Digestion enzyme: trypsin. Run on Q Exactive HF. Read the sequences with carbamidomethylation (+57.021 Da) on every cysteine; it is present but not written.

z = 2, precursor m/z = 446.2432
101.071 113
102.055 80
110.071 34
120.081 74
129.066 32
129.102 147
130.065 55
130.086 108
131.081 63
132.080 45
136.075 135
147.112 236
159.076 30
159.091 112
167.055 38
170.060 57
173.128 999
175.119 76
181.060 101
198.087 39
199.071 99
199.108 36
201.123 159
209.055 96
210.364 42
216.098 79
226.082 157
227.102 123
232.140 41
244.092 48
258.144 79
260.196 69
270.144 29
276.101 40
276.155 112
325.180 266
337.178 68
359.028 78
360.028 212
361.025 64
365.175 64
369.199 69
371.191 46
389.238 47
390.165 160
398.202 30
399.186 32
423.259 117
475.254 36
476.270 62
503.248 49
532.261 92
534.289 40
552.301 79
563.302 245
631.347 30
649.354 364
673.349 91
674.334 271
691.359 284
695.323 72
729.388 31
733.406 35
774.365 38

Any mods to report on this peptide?
Modifications to report: none.

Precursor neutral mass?
It comes to 890.472 Da, via (m/z − 1.00728) × 2.

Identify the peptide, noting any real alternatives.
* SLQSSIEK, very high, 99%

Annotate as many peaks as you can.
a2 at 173.128, y6 at 691.359, y6-NH3 at 674.334, y5 at 563.302, y1 at 147.112, b2 at 201.123, y1-H2O at 129.102, immonium Q at 101.071, y2 at 276.155, y1-NH3 at 130.086, y6-H2O at 673.349, immonium E at 102.055, y2-H2O at 258.144, internal-QS at 216.098, y6-H2O^2 at 337.178, y4 at 476.270, b5 at 503.248, y3 at 389.238, internal-QS-H2O at 198.087, b4-NH3 at 399.186, b4-H2O at 398.202

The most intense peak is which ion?
m/z 173.128 is labelled a2, which refers to the first 2 residues (SL), charge 1+, minus CO.

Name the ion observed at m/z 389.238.
The peak at m/z 389.238 belongs to y3, i.e. the last 3 residues (IEK), charge 1+.

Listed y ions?
y1, y2, y3, y4, y5 and y6.

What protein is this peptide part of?
NHP2-like protein 1 (LOC116304264, A0A6P8IUJ9, Actinia tenebrosa), residues 118 to 125.